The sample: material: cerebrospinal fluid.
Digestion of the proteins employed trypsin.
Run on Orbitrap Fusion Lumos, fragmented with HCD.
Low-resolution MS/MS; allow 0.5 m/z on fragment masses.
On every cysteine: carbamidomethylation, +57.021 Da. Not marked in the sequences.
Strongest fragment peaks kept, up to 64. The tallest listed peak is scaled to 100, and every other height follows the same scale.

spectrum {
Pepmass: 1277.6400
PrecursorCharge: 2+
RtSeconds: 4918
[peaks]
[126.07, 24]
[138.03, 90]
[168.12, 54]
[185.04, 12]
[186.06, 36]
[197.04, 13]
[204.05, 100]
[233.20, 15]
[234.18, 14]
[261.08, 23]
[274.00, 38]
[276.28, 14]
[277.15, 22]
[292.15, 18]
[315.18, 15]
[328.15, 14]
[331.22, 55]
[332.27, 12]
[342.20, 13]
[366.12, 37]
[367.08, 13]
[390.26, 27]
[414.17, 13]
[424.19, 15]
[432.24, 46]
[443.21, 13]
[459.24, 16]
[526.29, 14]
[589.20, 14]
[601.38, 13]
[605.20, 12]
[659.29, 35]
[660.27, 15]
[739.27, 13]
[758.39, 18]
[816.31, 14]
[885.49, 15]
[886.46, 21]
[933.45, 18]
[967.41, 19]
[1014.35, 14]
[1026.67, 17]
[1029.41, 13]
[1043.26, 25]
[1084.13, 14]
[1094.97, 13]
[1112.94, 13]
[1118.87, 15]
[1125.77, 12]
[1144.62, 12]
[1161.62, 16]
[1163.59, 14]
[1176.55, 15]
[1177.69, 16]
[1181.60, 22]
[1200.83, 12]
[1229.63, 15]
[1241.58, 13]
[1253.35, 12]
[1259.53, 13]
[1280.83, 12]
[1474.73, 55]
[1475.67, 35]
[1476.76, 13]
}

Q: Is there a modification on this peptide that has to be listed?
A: Modifications to report: none.

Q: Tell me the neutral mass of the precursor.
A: Taking the proton mass 1.00728 off the m/z and then multiplying by 2 gives 2553.265 Da.

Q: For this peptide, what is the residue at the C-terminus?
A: Lysine [K].

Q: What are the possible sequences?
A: {"LFEFSLDDLPSEFQQVNITPSK": "99%"}

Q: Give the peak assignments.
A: 233.20 [a2], 261.08 [b2], 331.22 [y3], 390.26 [b3], 414.17 [y4-18], 432.24 [y4], 659.29 [y6], 660.27 [y6 13C], 758.39 [y7], 886.46 [y8], 967.41 [b8], 1144.62 [y10-17], 1161.62 [y10], 1177.69 [b10], 1474.73 [y13], 1475.67 [y13 13C]